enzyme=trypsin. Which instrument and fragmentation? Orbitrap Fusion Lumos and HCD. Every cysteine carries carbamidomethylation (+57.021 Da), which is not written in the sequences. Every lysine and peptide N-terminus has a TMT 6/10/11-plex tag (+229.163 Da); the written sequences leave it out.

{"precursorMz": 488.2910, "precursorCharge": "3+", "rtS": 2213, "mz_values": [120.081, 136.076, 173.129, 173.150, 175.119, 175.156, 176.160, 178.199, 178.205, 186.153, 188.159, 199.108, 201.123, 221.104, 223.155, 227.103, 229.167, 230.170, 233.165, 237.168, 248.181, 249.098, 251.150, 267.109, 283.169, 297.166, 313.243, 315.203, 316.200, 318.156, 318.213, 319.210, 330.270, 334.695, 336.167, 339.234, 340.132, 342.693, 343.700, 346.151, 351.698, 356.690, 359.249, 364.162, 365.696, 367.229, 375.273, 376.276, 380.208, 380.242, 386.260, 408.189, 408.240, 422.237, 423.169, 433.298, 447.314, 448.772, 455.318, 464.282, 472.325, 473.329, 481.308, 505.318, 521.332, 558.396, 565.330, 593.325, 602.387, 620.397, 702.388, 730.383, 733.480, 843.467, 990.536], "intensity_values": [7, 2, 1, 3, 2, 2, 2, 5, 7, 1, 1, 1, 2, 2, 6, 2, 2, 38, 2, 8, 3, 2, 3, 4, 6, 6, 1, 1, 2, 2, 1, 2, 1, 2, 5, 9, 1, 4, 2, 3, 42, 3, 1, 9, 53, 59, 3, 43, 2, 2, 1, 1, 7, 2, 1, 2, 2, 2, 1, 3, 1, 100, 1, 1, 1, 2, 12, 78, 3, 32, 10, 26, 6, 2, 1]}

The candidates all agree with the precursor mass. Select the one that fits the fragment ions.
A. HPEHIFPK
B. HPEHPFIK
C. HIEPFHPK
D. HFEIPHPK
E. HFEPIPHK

A
The b and y ion matches total 14 for A, 8 for B, 5 for C, 5 for D and 2 for E.

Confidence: near certain
Annotation: Imm-F = 120.081; int PE-CO = 199.108; int HI-CO = 223.155; int PE = 227.103; intact tag = 230.170; y2++ = 237.168; int EH-H2O = 249.098; int HI = 251.150; int EH = 267.109; b3++ = 297.166; a1 = 339.234; int PEH-H2O = 346.151; b4-H2O++ = 356.690; y1-NH3 = 359.249; int PEH = 364.162; b4++ = 365.696; b1 = 367.229; y1 = 376.276; b5++ = 422.237; y2-H2O = 455.318; b2 = 464.282; y2 = 473.329; a3 = 565.330; b3 = 593.325; y3-H2O = 602.387; y3 = 620.397; a4 = 702.388; b4 = 730.383; y4 = 733.480; b5 = 843.467; b6 = 990.536